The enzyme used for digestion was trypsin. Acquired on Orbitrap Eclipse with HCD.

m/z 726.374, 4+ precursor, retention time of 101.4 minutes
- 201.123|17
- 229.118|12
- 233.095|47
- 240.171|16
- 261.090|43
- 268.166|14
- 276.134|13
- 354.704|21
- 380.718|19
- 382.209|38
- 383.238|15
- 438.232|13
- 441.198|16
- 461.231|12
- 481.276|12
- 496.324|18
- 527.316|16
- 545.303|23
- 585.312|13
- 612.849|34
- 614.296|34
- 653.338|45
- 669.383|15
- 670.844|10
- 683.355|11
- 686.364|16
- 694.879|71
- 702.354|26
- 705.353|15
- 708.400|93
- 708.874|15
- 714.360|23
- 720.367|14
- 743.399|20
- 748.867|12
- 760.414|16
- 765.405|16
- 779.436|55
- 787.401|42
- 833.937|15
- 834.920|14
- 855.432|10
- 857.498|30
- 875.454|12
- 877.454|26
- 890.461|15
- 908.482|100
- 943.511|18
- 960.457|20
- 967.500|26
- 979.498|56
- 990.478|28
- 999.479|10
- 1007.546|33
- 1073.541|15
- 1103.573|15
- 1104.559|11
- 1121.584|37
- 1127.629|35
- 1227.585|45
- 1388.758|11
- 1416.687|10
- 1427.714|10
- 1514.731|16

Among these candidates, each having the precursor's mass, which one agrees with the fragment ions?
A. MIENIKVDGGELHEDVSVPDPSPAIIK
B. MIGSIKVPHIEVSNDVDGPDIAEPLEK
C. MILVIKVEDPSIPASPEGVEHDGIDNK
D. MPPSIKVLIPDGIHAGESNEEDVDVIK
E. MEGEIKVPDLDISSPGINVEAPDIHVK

E fits best.

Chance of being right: 0.99
Annotated peaks: 201.123 (internal IS); 229.118 (internal DL); 233.095 (a_2); 261.090 (b_2); 268.166 (internal PGI); 354.704 (y_6++); 382.209 (internal PGIN); 383.238 (y_3); 441.198 (internal PDLD); 481.276 (internal PGINV); 496.324 (y_4); 614.296 (b_11++); 670.844 (b_12++); 686.364 (y_13-NH3++); 694.879 (y_13++); 705.353 (b_13-H2O++); 708.400 (y_6); 714.360 (b_13++); 748.867 (b_14-H2O++); 779.436 (y_7); 787.401 (b_7); 834.920 (b_16++); 890.461 (y_8-H2O); 908.482 (y_8); 943.511 (y_18-H2O++); 999.479 (b_9); 1007.546 (y_9); 1103.573 (y_10-H2O); 1104.559 (y_10-NH3); 1121.584 (y_10); 1227.585 (b_11); 1388.758 (y_13); 1427.714 (b_13); 1514.731 (b_14)